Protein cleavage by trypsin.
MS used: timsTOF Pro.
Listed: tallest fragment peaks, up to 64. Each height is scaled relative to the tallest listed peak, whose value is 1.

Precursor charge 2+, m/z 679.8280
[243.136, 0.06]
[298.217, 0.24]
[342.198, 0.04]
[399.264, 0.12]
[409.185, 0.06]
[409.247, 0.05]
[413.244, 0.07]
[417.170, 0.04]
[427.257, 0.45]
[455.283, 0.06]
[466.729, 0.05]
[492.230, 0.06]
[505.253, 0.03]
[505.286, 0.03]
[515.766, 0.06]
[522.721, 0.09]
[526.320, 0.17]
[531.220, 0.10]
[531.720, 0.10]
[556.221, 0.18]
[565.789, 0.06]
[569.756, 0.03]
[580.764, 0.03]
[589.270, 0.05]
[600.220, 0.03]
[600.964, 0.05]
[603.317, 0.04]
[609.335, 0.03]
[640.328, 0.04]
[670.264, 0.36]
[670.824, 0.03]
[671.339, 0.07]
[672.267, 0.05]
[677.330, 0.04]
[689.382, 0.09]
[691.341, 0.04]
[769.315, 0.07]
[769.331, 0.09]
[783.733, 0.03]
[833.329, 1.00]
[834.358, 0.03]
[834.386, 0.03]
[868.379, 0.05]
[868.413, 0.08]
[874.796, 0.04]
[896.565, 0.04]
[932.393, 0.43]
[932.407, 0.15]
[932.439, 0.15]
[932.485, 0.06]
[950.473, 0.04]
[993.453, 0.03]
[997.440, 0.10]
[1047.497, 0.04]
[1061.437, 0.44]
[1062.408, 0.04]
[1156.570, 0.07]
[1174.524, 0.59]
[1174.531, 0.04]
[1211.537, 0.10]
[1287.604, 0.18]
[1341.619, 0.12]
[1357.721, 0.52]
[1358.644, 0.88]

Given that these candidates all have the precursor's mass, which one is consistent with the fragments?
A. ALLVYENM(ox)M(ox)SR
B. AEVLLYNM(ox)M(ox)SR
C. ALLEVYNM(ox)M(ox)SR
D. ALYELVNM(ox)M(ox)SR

Which one? C, ALLEVYNM(ox)M(ox)SR.

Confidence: 99%
Peak identities: 833.329 y6, 1358.644 precursor, 1174.524 y9, 427.257 b4, 1061.437 y8, 932.393 y7, 670.264 y5, 298.217 b3, 556.221 y4, 1287.604 y10, 526.320 b5, 932.439 b8-H2O, 531.720 y8(2+) iso1, 531.220 y8(2+), 997.440 y8-CH4SO, 689.382 b6, 769.331 y6-CH4SO, 455.283 LLEV internal, 409.185 y3, 409.247 b4-H2O, 950.473 b8, 417.170 y6(2+), 670.824 precursor-H2O(2+)